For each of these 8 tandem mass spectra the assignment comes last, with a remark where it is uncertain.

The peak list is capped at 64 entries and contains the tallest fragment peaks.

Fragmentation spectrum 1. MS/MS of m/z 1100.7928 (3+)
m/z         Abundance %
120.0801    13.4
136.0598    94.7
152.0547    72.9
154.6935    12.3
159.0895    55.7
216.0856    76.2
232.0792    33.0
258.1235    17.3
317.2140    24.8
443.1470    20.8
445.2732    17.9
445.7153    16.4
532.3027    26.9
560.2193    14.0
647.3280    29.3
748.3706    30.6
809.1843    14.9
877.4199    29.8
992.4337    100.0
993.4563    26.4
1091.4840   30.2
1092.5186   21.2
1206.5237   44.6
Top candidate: no reliable match
Observed mass: 3299.357 Da

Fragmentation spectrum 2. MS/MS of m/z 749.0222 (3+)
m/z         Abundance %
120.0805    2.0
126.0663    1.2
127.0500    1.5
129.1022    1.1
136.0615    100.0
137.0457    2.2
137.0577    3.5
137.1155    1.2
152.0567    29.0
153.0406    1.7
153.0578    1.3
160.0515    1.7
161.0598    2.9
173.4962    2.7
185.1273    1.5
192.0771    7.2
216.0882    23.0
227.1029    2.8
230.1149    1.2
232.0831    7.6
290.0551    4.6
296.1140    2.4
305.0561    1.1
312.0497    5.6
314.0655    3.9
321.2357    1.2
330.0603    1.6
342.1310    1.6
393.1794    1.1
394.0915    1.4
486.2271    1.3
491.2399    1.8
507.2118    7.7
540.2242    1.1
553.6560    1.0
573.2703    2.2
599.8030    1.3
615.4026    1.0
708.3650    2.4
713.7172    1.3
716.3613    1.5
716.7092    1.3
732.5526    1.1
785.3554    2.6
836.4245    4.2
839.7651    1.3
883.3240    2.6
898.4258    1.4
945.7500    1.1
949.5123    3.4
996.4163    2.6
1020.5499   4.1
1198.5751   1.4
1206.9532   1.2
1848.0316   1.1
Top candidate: no reliable match
Observed mass: 2244.045 Da

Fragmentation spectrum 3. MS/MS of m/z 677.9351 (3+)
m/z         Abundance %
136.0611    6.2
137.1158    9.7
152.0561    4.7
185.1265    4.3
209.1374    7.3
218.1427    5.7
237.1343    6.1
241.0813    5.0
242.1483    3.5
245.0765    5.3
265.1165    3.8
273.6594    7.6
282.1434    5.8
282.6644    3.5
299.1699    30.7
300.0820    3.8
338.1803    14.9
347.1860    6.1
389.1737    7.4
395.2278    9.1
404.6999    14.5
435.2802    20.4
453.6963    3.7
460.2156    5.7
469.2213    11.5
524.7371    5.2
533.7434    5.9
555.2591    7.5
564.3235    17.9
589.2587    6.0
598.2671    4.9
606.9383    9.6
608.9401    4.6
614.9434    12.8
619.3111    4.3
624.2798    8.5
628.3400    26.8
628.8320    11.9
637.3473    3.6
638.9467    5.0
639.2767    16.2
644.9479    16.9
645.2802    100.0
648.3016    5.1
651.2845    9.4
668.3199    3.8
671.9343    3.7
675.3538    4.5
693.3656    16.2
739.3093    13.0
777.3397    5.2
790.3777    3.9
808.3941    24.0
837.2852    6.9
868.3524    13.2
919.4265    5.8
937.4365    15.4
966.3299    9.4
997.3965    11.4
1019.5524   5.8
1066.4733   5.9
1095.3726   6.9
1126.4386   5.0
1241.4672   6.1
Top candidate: DR[Label:13C(6)15N(4)]IC[Carbamidomethyl]S[Phospho]DEEEDEEK[Label:13C(6)15N(2)]GGR[Label:13C(6)15N(4)] (confidence 99%)
Monoisotopic mass: 2030.7883 Da; Share of listed intensity explained: 70%; Backbone bonds with an ion: 13 of 15; Protein: Ubinuclein-1 (UBN1, Q9NPG3); Observed mass: 2030.783 Da
Peak assignments: {"y1": 185.1265, "y4(2+)": 218.1427, "y2": 242.1483, "int. DE": 245.0765, "b2-NH3": 265.1165, "y5-H2O(2+)": 273.6594, "b2": 282.1434, "y5(2+)": 282.6644, "y3": 299.1699, "y6-H2O(2+)": 338.1803, "y6(2+)": 347.1860, "b3": 395.2278, "y7(2+)": 404.6999, "y4": 435.2802, "y8-H2O(2+)": 460.2156, "y8(2+)": 469.2213, "y9-H2O(2+)": 524.7371, "y9(2+)": 533.7434, "b4": 555.2591, "y5": 564.3235, "y10-H2O(2+)": 589.2587, "y10(2+)": 598.2671, "b5-H3PO4": 624.2798, "p-H3PO4(3+)": 645.2802, "p-H2O(3+)": 671.9343, "y6-H2O": 675.3538, "y6": 693.3656, "b6-H3PO4": 739.3093, "y7-H2O": 790.3777, "y7": 808.3941, "b6": 837.2852, "b7-H3PO4": 868.3524, "y8-H2O": 919.4265, "y8": 937.4365, "b7": 966.3299, "b8-H3PO4": 997.3965, "y9": 1066.4733, "b8": 1095.3726, "b9-H3PO4": 1126.4386, "b10-H3PO4": 1241.4672}

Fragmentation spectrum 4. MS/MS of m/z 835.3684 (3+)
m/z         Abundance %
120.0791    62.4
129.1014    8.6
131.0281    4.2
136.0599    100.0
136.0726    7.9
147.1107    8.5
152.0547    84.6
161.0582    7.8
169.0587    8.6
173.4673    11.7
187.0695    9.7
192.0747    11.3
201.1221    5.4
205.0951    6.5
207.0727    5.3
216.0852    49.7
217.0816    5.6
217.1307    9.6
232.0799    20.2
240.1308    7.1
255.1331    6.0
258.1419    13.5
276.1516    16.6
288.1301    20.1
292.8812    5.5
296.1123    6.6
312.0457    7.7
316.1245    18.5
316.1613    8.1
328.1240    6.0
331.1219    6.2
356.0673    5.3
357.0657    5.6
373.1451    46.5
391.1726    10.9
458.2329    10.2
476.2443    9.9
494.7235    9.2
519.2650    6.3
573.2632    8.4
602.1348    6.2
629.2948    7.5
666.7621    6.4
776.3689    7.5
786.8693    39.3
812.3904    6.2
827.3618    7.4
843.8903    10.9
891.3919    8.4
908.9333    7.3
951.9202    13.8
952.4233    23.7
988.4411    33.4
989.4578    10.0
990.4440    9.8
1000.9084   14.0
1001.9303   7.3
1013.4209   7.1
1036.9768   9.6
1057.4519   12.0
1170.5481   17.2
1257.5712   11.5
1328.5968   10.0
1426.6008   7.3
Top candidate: EGFGLSENPFASLS[Phospho]PDEQKDEK (confidence 90%); else EGFGLSENPFAS[Phospho]LSPDEQKDEK (confidence 5%)
Monoisotopic mass: 2503.0792 Da; Share of listed intensity explained: 53%; Backbone bonds with an ion: 10 of 21; Protein: Nucleoporin NUP42 (NUP42, O15504); Observed mass: 2503.083 Da
Peak assignments, taking the likeliest candidate: {"F immonium": 120.0791, "y1-H2O": 129.1014, "y1": 147.1107, "b2-H2O": 169.0587, "b2": 187.0695, "int. LS": 201.1221, "int. GF": 205.0951, "int. SE": 217.0816, "y2-H2O": 258.1419, "y2": 276.1516, "b3-H2O": 316.1245, "int. PFA": 316.1613, "int. SEN": 331.1219, "b4-H2O": 373.1451, "y3": 391.1726, "y8(2+)": 494.7235, "y4": 519.2650, "b6-H2O": 573.2632, "y11-H3PO4(2+)": 629.2948, "y6": 776.3689, "y14-H3PO4(2+)": 786.8693, "y14-NH3(2+)": 827.3618, "y15-H3PO4(2+)": 843.8903, "y7": 891.3919, "y17-H3PO4(2+)": 951.9202, "y17-H3PO4(2+)+i": 952.4233, "y8": 988.4411, "y8+i": 989.4578, "y17(2+)": 1000.9084, "y19-H3PO4(2+)": 1036.9768, "b19(2+)": 1057.4519, "y10-H3PO4": 1170.5481, "y11-H3PO4": 1257.5712, "y12-H3PO4": 1328.5968, "y12": 1426.6008}

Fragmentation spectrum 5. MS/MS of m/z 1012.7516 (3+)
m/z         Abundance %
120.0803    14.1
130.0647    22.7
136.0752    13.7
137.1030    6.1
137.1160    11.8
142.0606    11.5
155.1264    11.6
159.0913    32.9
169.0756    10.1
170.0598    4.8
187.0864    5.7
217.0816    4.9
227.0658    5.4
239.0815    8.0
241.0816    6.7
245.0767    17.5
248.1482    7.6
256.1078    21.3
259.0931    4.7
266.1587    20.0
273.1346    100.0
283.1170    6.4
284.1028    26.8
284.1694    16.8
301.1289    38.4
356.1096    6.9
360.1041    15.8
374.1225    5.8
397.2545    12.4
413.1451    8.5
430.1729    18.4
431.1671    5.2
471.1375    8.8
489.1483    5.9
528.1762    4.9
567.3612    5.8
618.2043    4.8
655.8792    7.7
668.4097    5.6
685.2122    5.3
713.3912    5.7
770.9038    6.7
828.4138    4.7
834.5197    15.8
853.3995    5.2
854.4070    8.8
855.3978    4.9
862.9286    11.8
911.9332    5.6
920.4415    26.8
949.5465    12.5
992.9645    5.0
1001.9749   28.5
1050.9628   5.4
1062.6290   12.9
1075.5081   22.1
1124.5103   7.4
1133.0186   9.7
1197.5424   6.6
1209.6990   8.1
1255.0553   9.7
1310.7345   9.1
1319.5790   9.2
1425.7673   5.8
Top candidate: NWEDEDFYDS[Phospho]DDDTFLDR[Label:13C(6)15N(4)]TGLIEK[Label:13C(6)15N(2)] (confidence 99%)
Monoisotopic mass: 3035.2353 Da; Share of listed intensity explained: 80%; Backbone bonds with an ion: 17 of 23; Protein: Kanadaptin (SLC4A1AP, Q9BWU0); Observed mass: 3035.233 Da
Peak assignments: {"F immonium": 120.0803, "Y immonium": 136.0752, "y1-H2O": 137.1160, "y1": 155.1264, "W immonium": 159.0913, "int. DT": 217.0816, "int. ED-H2O": 227.0658, "int. ED": 245.0767, "y2-H2O": 266.1587, "a2": 273.1346, "b2-H2O": 283.1170, "b2-NH3": 284.1028, "y2": 284.1694, "b2": 301.1289, "int. EDE-H2O": 356.1096, "int. DED": 360.1041, "int. EDE": 374.1225, "y3": 397.2545, "b3-NH3": 413.1451, "b3": 430.1729, "int. EDED": 489.1483, "b4-NH3": 528.1762, "y5": 567.3612, "y11(2+)": 655.8792, "y6": 668.4097, "y12(2+)": 713.3912, "y13(2+)": 770.9038, "y14(2+)": 828.4138, "y7": 834.5197, "y15-H3PO4(2+)": 862.9286, "y16-H3PO4(2+)": 920.4415, "y8": 949.5465, "y17-H3PO4(2+)": 1001.9749, "y17(2+)": 1050.9628, "y9": 1062.6290, "y18-H3PO4(2+)": 1075.5081, "y18(2+)": 1124.5103, "y19-H3PO4(2+)": 1133.0186, "y20-H3PO4(2+)": 1197.5424, "y10": 1209.6990, "y21-H3PO4(2+)": 1255.0553, "y11": 1310.7345, "y22-H3PO4(2+)": 1319.5790, "y12": 1425.7673}

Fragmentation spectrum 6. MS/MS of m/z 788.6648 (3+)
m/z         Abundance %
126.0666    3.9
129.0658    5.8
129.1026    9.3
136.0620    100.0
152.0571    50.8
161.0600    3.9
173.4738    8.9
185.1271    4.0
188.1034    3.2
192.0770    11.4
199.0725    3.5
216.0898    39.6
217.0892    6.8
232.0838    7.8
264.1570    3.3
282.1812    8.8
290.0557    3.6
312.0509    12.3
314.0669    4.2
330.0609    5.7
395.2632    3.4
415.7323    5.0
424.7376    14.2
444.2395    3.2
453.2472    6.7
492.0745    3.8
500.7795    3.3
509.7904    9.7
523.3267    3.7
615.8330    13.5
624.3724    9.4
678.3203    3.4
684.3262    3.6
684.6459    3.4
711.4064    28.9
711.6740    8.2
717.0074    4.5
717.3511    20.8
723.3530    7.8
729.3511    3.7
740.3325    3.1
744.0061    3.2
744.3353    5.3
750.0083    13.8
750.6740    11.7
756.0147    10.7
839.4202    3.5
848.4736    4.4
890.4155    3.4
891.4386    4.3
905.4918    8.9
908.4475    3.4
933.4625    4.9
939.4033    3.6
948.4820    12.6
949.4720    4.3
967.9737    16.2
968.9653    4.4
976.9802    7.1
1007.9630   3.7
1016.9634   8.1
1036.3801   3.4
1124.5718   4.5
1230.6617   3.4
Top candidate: TNSS[Phospho]DSER[Label:13C(6)15N(4)]S[Phospho]PDLGHSTQIPR[Label:13C(6)15N(4)] (confidence 45%); else TNS[Phospho]SDSER[Label:13C(6)15N(4)]S[Phospho]PDLGHSTQIPR[Label:13C(6)15N(4)] (confidence 30%); else TNSS[Phospho]DS[Phospho]ER[Label:13C(6)15N(4)]SPDLGHSTQIPR[Label:13C(6)15N(4)] (confidence 5%); else TNS[Phospho]SDS[Phospho]ER[Label:13C(6)15N(4)]SPDLGHSTQIPR[Label:13C(6)15N(4)] (confidence 5%)
Protein: Phosphofurin acidic cluster sorting protein 1 (PACS1, Q6VY07); Observed mass: 2362.973 Da
Peak assignments, taking the likeliest candidate: {"y1": 185.1271, "a2": 188.1034, "b2-NH3": 199.0725, "y2": 282.1812, "y3": 395.2632, "y7-H2O(2+)": 415.7323, "y7(2+)": 424.7376, "y8-H2O(2+)": 444.2395, "y8(2+)": 453.2472, "y9-H2O(2+)": 500.7795, "y9(2+)": 509.7904, "y4": 523.3267, "y11(2+)": 615.8330, "y5": 624.3724, "y6": 711.4064, "p-H3PO4(3+)": 756.0147, "y7": 848.4736, "y15(2+)": 890.4155, "y8": 905.4918, "y16-NH3(2+)": 939.4033, "b9-H3PO4": 1036.3801, "y11": 1230.6617}

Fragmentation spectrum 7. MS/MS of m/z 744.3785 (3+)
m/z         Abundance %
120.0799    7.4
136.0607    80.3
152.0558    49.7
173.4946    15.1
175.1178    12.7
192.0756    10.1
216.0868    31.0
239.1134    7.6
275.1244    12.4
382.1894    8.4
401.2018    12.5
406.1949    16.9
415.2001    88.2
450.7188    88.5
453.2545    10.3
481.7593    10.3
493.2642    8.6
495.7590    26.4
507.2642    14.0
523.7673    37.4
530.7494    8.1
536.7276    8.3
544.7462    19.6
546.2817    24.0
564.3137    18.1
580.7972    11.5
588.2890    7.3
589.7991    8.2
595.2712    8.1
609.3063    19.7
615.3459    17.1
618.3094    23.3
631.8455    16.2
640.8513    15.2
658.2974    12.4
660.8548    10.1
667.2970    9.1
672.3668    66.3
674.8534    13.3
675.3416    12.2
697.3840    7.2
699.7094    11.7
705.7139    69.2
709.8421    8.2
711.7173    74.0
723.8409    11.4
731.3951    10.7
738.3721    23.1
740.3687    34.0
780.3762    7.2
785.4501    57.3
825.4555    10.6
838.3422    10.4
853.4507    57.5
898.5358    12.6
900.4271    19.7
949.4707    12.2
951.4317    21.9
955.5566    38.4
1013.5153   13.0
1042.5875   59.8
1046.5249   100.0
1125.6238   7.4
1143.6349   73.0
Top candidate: RQVS[Phospho]ASELHTSGILGPETLR (confidence 75%); else RQVSAS[Phospho]ELHTSGILGPETLR (confidence 25%)
Protein: Epiplakin (EPPK1, P58107); Observed mass: 2230.114 Da
Peak assignments, taking the likeliest candidate: {"y1": 175.1178, "int. HT": 239.1134, "int. ASEL": 401.2018, "b4-H3PO4": 453.2545, "b9-H3PO4(2+)": 495.7590, "b9(2+)": 544.7462, "b10-H3PO4(2+)": 546.2817, "b11-H3PO4(2+)": 589.7991, "b10(2+)": 595.2712, "y5": 615.3459, "b12-H3PO4(2+)": 618.3094, "y12-H2O(2+)": 631.8455, "y12(2+)": 640.8513, "b12-H2O(2+)": 658.2974, "b12(2+)": 667.2970, "y6": 672.3668, "b13-H3PO4(2+)": 674.8534, "p-H3PO4(3+)": 711.7173, "b13(2+)": 723.8409, "b14-H3PO4(2+)": 731.3951, "p-H2O(3+)": 738.3721, "b7-H3PO4": 740.3687, "b14(2+)": 780.3762, "y7": 785.4501, "b7": 838.3422, "b8-H3PO4": 853.4507, "y8": 898.5358, "b8": 951.4317, "y9": 955.5566, "y10": 1042.5875, "y11-H2O": 1125.6238, "y11": 1143.6349}

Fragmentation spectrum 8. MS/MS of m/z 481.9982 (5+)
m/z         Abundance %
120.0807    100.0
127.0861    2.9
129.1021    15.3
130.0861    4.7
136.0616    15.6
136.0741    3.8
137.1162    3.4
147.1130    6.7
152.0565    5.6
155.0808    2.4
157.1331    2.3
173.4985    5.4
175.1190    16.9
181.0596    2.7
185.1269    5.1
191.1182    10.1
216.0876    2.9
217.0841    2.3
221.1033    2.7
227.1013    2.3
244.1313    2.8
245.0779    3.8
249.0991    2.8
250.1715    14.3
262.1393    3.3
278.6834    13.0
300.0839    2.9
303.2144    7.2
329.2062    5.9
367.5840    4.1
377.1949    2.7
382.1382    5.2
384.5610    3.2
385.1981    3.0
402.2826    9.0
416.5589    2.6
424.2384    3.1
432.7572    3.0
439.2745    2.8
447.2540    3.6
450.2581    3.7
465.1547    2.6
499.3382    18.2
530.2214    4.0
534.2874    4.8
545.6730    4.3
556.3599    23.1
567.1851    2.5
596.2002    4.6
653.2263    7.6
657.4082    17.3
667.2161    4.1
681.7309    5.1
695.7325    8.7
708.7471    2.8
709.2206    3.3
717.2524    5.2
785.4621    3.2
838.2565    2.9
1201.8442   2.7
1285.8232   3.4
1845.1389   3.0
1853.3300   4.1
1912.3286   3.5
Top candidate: not identified
Observed mass: 2404.955 Da

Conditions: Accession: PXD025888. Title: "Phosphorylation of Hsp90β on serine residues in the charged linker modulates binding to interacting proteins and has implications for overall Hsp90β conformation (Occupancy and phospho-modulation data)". Origin (species): Homo sapiens. Spectra from Orbitrap Fusion.